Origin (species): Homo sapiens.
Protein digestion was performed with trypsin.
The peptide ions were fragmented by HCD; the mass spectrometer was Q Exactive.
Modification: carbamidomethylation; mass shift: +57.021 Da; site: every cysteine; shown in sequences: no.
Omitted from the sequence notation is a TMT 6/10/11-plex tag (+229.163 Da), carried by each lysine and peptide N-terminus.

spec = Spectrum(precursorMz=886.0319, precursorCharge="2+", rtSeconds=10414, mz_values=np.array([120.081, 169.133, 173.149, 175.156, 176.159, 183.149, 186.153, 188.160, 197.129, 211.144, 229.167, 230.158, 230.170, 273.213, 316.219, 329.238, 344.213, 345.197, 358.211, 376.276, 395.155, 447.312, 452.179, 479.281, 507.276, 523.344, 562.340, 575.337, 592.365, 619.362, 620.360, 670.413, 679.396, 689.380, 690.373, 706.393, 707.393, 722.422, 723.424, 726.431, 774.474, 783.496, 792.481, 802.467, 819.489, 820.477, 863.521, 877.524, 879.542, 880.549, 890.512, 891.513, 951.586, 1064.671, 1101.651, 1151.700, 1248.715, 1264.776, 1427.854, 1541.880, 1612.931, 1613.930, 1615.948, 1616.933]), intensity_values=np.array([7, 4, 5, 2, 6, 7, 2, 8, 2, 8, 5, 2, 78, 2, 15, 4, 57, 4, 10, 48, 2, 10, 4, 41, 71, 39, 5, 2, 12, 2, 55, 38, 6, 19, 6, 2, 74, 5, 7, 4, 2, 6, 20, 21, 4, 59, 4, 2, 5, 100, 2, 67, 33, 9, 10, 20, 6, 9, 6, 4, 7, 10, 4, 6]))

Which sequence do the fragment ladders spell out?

Precursor (2+) at m/z 886.0319: neutral mass 1770.049 Da.

Series: y; read from: C-terminus; start: water plus a proton (19.018):
y1 376.276: +357.258 = K(+229.16)
y2 523.344: +147.068 = F
y3 670.413: +147.069 = F
y4 783.496: +113.083 = L/I
y5 880.549: +97.053 = P
y6 951.586: +71.037 = A
y7 1064.671: +113.085 = L/I
y8 1151.700: +87.029 = S
y9 1264.776: +113.076 = L/I
y10 1427.854: +163.078 = Y
From the final y ion to the whole peptide (MH+): 343.20 = N with the terminal +229.16

b ladder (N-terminus first), start = proton (1.007):
b1 344.213: +343.206 = N with the terminal +229.16
b2 507.276: +163.063 = Y
b3 620.360: +113.084 = L/I
b4 707.393: +87.033 = S
b5 820.477: +113.084 = L/I
b6 891.513: +71.036 = A
b8 1101.651: +210.138 = a mass that would fit L/I + P
b9 1248.715: +147.064 = F
From the final b ion to the full peptide (MH+, water subtracted): 504.33 = a mass that would fit F + K(+229.16)

The matching peptide is NYLSLAPLFFK; 1770.049 Da is its calculated mass. Note that the steps do not separate L from I.

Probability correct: 0.99
Annotated peaks:
- y1, 376.28
- y2, 523.34
- y3, 670.41
- y4, 783.50
- y5, 880.55
- y6, 951.59
- y7, 1064.67
- y8, 1151.70
- y9, 1264.78
- y10, 1427.85
- b1, 344.21
- b2, 507.28
- b3, 620.36
- b4, 707.39
- b5, 820.48
- b6, 891.51
- b8, 1101.65
- b9, 1248.72
- y5-NH3, 863.52
- b4-H2O, 689.38
- b4-NH3, 690.37
- b5-H2O, 802.47
- a1, 316.22
- a2, 479.28
- a3, 592.37
- a4, 679.40
- a5, 792.48
- precursor-NH3 2+, 877.52
- int. PL-CO, 183.15
- int. PL, 211.14
- int. PLF, 358.21
- imm(F), 120.08
- whole tag, 230.17